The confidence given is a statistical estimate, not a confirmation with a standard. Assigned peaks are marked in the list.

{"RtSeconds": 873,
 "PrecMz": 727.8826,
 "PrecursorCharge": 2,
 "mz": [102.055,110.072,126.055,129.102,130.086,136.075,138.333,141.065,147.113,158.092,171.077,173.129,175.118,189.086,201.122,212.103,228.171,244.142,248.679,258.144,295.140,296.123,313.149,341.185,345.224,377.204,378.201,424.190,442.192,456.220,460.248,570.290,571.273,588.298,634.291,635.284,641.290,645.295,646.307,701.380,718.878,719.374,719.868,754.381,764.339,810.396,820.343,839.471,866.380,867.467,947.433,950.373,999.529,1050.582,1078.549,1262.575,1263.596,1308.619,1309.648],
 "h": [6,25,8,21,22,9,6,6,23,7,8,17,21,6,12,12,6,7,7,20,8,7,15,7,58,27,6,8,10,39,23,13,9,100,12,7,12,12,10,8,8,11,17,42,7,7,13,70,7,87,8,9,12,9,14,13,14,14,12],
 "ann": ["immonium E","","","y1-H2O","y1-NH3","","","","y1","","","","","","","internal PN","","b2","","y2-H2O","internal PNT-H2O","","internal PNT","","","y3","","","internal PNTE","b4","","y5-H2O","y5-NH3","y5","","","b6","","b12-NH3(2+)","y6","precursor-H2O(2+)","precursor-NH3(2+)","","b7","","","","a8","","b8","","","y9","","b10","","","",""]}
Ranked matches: {"RSPDGQIIPNTEK": 0.99}
PTMs: none | Monoisotopic mass: 1453.7525 Da | Error: -1.3 ppm | Intensity explained: 60% | Bond coverage: 7 of 12 | Taxon: Drosophila melanogaster

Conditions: The sample derives from Drosophila melanogaster. Sample details: material: larval hemolymph; genotype: fat body Mgat2-V5-TurboID (Golgi-targeted); treatment: wing disc ablation. Digestion of the proteins employed trypsin. Spectra were acquired by HCD fragmentation; the instrument was Q Exactive.